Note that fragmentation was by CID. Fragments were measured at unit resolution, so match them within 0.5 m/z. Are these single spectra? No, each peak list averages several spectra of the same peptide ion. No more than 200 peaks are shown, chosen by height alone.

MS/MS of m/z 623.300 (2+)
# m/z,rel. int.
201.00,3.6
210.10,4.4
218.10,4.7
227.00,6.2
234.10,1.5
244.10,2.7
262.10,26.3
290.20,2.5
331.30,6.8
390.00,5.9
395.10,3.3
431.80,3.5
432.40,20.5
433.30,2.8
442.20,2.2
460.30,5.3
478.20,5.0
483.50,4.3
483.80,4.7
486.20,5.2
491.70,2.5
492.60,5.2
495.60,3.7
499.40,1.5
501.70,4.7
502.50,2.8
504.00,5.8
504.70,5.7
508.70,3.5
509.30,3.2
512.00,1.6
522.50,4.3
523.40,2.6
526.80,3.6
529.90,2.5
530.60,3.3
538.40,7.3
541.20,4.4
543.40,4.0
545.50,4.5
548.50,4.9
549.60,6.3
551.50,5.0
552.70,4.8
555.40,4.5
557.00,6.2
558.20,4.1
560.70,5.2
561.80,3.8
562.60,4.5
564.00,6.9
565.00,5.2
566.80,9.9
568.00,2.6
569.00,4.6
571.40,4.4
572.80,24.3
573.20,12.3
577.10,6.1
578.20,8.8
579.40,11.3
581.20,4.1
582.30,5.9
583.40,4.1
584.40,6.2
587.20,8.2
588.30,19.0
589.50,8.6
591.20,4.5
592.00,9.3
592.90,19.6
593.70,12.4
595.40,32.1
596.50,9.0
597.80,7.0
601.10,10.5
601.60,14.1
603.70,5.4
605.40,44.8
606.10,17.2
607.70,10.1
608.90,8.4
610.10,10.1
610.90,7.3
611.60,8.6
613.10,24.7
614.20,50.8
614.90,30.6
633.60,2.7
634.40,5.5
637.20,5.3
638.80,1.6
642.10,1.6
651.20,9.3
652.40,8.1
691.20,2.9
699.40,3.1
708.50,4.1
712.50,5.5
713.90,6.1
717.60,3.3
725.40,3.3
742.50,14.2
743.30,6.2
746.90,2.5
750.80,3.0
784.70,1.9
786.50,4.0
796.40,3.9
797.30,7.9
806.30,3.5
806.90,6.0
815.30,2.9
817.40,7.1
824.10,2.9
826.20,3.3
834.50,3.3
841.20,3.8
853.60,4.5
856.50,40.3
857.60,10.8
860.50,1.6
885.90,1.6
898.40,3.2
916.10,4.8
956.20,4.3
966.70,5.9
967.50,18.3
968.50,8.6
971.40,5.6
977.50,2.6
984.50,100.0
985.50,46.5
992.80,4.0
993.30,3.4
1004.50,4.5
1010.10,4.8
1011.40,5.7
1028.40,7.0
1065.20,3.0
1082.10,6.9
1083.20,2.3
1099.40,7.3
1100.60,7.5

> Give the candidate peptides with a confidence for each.
TC(cam)QNFYTLAK [0.99]

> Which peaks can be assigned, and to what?
* 218.10 = y2 +AK
* 331.30 = y3 +L
* 432.40 = y4 +T
* 595.40 = y5 +Y
* 742.50 = y6 +F
* 856.50 = y7 +N
* 984.50 = y8 +Q
* 572.80 = y9(2+) +C(cam)
* 262.10 = b2 +TC(cam)
* 651.20 = b5 +QNF
* 1028.40 = b8 +YTL
* 725.40 = y6-NH3
* 967.50 = y8-NH3
* 244.10 = b2-H2O
* 486.20 = b4-H2O
* 796.40 = b6-H2O
* 797.30 = b6-NH3
* 898.40 = b7-NH3
* 234.10 = a2
* 614.20 = parent-H2O(2+)
* 433.30 = y4+i
* 596.50 = y5+i
* 857.60 = y7+i
* 968.50 = y8-NH3+i
* 985.50 = y8+i

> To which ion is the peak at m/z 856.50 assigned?
m/z 856.50 is labelled y7, which refers to the last 7 residues (NFYTLAK), charge 1+.

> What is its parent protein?
Peptidyl-prolyl cis-trans isomerase ppi1 (ppi1, P87051), residues 25 to 34.